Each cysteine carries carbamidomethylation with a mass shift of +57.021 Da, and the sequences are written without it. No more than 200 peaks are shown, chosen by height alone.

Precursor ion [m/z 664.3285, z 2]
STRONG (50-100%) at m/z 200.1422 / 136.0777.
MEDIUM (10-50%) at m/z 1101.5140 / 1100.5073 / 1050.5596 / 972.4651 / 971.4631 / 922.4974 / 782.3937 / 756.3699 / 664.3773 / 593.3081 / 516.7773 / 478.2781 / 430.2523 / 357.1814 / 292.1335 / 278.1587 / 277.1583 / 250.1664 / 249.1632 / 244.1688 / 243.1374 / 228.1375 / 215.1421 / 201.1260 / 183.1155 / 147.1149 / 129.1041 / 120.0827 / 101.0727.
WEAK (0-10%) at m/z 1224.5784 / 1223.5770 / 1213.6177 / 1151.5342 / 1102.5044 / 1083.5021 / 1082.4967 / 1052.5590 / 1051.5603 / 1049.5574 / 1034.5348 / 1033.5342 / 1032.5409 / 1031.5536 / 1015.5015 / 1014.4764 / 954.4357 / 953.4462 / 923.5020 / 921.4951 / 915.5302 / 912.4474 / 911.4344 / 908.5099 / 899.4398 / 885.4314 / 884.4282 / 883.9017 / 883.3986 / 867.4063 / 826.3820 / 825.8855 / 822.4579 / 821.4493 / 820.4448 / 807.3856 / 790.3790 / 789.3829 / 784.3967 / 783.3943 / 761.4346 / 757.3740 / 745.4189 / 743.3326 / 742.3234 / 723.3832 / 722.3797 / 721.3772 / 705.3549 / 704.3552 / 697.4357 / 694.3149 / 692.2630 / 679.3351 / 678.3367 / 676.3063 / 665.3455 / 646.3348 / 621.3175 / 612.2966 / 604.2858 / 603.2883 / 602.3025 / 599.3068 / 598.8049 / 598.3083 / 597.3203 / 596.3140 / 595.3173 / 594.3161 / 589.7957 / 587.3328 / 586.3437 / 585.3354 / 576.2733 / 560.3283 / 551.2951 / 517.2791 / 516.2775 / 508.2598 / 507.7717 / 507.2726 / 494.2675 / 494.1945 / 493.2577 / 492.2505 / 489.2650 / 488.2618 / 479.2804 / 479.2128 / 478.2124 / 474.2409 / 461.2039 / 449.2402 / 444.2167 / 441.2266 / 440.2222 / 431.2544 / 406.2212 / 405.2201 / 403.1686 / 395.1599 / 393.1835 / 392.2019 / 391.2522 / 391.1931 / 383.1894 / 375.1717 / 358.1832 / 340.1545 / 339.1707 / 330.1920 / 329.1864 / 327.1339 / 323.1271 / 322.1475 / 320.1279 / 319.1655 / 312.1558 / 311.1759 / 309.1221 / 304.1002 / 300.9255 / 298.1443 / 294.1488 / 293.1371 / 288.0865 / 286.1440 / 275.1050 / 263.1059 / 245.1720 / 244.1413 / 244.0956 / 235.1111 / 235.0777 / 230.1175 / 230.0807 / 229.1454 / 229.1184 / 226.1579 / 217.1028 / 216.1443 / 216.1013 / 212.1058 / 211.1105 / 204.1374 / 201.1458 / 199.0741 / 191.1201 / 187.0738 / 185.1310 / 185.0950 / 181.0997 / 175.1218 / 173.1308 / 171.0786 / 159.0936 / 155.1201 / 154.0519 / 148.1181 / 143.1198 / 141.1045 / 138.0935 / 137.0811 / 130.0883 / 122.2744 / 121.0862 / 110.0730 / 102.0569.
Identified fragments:
147.1149	y1
278.1587	y2
478.2781	y4
593.3081	y5
756.3699	y6
884.4282	y7
971.4631	y8
1100.5073	y9
228.1375	b2
357.1814	b3
444.2167	b4
129.1041	y1-H2O
130.0883	y1-NH3
576.2733	y5-NH3
867.4063	y7-NH3
953.4462	y8-H2O
954.4357	y8-NH3
1082.4967	y9-H2O
211.1105	b2-NH3
339.1707	b3-H2O
340.1545	b3-NH3
200.1422	a2
329.1864	a3
173.1308	internal SL-CO
183.1155	internal SL-H2O
201.1260	internal SL
215.1421	internal LE-CO
216.1013	internal SQ
243.1374	internal LE
292.1335	internal QY
494.1945	internal SQYD
101.0727	Imm-Q
102.0569	Imm-E
136.0777	Imm-Y
137.0811	Imm-Y isotope
148.1181	y1 isotope
201.1458	a2 isotope
216.1443	internal LE-CO isotope
244.1413	internal LE isotope
293.1371	internal QY isotope
330.1920	a3 isotope
358.1832	b3 isotope
479.2804	y4 isotope
594.3161	y5 isotope
595.3173	y5 2nd isotope
757.3740	y6 isotope
885.4314	y7 isotope
972.4651	y8 isotope
1083.5021	y9-H2O isotope
1101.5140	y9 isotope
Candidate: NLESQYDSLMK
Match confidence: 90%
Explained intensity: 47%
Bond coverage: 8 of 10

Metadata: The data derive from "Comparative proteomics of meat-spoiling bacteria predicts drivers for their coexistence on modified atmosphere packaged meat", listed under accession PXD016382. Experimental condition: material: bacterial cells; medium: meat simulation medium; time: exponential growth phase. The proteins had been digested by trypsin. How were the spectra acquired? On Q Exactive HF-X, using HCD.